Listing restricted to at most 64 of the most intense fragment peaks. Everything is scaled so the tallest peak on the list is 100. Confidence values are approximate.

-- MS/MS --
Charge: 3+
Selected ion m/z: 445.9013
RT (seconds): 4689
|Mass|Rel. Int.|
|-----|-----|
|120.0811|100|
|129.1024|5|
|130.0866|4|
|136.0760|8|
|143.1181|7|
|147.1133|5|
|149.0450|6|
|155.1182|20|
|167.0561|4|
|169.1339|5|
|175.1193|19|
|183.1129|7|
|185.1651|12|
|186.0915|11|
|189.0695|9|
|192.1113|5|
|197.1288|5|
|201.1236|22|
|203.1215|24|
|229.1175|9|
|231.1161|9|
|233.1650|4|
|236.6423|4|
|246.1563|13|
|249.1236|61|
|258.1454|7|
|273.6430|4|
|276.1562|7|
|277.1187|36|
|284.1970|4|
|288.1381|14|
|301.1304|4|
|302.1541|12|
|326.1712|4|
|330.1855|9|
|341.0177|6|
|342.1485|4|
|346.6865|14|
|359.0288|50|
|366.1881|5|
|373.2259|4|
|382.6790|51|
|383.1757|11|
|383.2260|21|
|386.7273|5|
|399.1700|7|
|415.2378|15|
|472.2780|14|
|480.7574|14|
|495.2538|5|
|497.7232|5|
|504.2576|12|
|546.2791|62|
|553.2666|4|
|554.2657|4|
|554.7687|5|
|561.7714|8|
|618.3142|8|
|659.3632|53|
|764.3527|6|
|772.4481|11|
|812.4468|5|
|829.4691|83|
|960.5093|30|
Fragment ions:
120.0811	immonium F
136.0760	immonium Y
175.1193	y1+
189.0695	int MG
192.1113	y3++
201.1236	int EV-CO
203.1215	int VM-CO
229.1175	int EV
231.1161	int VM
246.1563	y2+
249.1236	a2+
273.6430	y4++
277.1187	b2+
284.1970	int GLL
288.1381	int VMG
301.1304	int YH
302.1541	int MGL
330.1855	y5++
366.1881	y3-NH3+
386.7273	y6++
415.2378	y7++
480.7574	y8++
546.2791	y4+
659.3632	y5+
772.4481	y6+
812.4468	y7-NH3+
829.4691	y7+
960.5093	y8+
Likeliest peptide: FEVMGLLYHAR (99%)
Modifications: none; Theoretical neutral mass: 1334.6805 Da; Cleavages seen: 9 of 10; Observed mass: 1334.682 Da; Stretches of unproven order: F1-E2

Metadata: The sample is from Moorella thermoacetica ATCC 39073. Proteomics of the Moorella thermoacetica-CdS photosynthetic biohybrid system, aiming to clarify electron transport, CO2 fixation and energy production. Proteins were digested with trypsin. Setup: Orbitrap Fusion Lumos, HCD.